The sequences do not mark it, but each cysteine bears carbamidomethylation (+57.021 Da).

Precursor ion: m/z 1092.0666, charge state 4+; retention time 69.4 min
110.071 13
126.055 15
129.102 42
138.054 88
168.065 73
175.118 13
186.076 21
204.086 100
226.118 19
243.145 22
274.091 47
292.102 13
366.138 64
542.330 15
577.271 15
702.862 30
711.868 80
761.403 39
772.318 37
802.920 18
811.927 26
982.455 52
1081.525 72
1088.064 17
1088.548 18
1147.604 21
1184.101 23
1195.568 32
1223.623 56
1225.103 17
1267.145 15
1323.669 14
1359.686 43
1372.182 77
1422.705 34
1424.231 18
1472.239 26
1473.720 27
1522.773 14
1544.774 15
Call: DGQERDAPIVNKVVTPLSPPTNLHLEANPDTGVLTVSWER, probability 90%
Formula: C191H306N54O63
Precursor error: -0.6 ppm
Explained intensity: 46%
Bonds covered: 16 of 39
Source protein: Fibronectin (FN1, P02751)
Organism: Homo sapiens
Order not shown by the fragments: D1-A7, P8-I9, P16-L17, P19-E26, P29-D30, T31-V36, S37-E39
Fragment ions: 175.118 -> y1+, 577.271 -> y4+, 1147.604 -> y10+, 1359.686 -> y12+, 1473.720 -> y13+, 1544.774 -> y14+, 1223.623 -> y22++, 1267.145 -> y23++, 772.318 -> b7+, 982.455 -> b9+, 1081.525 -> b10+, 1195.568 -> b11+, 1323.669 -> b12+, 711.868 -> b13++, 761.403 -> b14++, 811.927 -> b15++, 702.862 -> b13-H2O++, 802.920 -> b15-H2O++, 243.145 -> NK internal, 110.071 -> imm. H

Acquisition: The biological source of the sample is Homo sapiens. Sample details: material: ejaculated spermatozoa. Cleaved with trypsin. Fragmentation was carried out by HCD.